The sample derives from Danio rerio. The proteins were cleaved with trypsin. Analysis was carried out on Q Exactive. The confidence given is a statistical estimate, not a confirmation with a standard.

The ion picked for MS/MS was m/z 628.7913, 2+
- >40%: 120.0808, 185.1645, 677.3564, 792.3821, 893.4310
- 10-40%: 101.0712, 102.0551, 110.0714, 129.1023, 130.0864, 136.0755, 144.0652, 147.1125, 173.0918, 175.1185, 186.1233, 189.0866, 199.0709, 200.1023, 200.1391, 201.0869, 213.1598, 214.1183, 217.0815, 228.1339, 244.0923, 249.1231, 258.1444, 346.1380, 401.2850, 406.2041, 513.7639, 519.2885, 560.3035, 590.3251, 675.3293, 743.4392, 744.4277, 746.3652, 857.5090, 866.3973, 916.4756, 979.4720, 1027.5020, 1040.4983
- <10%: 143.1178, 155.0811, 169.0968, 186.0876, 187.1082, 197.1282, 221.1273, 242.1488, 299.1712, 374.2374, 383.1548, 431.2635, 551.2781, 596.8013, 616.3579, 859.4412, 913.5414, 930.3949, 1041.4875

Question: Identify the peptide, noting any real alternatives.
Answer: DTFTDSAIGSSR
Match probability: 99%

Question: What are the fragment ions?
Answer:
ion	m/z
imm(F)	120.08
y1	175.12
a2	189.09
b2-H2O	199.07
b2	217.08
internal AIG	242.15
internal IGS	258.14
b3-H2O	346.14
y4	406.20
y5	519.29
y6	590.33
y7	677.36
y8	792.38
y9	893.43
y10	1040.50
Probable co-eluting peptide: LVQGLADEGNLK (2+), giving y1 147.11, b2 213.16, y3 374.24, y4 431.26, y5 560.30, y6 675.33, y7 746.37, y9 916.48